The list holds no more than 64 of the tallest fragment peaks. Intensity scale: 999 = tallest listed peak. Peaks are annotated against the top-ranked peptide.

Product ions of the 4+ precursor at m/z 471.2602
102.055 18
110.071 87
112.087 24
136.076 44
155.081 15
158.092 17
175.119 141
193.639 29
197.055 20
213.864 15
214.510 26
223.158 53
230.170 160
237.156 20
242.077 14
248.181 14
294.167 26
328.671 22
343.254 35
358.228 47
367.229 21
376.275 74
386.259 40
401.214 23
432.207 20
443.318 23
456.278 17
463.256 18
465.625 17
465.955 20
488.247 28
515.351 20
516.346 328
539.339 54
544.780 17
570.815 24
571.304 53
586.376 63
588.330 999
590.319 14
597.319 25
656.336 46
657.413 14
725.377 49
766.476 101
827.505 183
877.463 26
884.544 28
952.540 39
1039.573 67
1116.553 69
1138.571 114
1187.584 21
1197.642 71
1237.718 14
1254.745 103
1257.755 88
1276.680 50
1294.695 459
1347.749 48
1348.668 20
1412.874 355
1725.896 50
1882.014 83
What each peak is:
* 175.12 = y1 +R
* 766.48 = y4 +AYK[+229.1629]
* 952.54 = y6 +GE
* 1039.57 = y7 +S
* 570.82 = y8^2 +T
* 1197.64 = y9 +G
* 1294.70 = y10 +P
* 193.64 = b1^2 +[+229.1629]-R
* 237.16 = b2^2 +S
* 588.33 = b3 +D
* 1116.55 = b9
* 1187.58 = b10 +A
* 158.09 = y1-NH3
* 515.35 = y2-NH3
* 590.32 = y9-H2O^2
* 1276.68 = y10-H2O
* 456.28 = b2-NH3
* 571.30 = b3-NH3
* 725.38 = b5-NH3
* 1882.01 = p
* 155.08 = PG internal
* 102.06 = E immonium
* 112.09 = R-NH3 immonium
* 136.08 = Y immonium
* 230.17 = cleaved tag
Interpretation: [+229.1629]-RSDPGTSGEAYK[+229.1629]R - 99%
Modifications: a TMT 6/10/11-plex tag on the N-terminus and a TMT 6/10/11-plex tag on K12
Molecular formula: C74[13C]8H134N22[15N]2O26
Calculated mass: 1881.0110 Da
Intensity explained: 54%
Bonds covered: 10 of 12
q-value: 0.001
Taxon: Homo sapiens

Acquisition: Sample origin: Homo sapiens. Sample conditions: material: esophageal biopsy; multiplexed: Barrett's esophagus, paired adjacent normal and non-Barrett's control biopsies. The proteins were cleaved with trypsin. Run on Q Exactive HF-X. Fragment peaks have been charge-reduced to 1+ wherever their charge could be determined.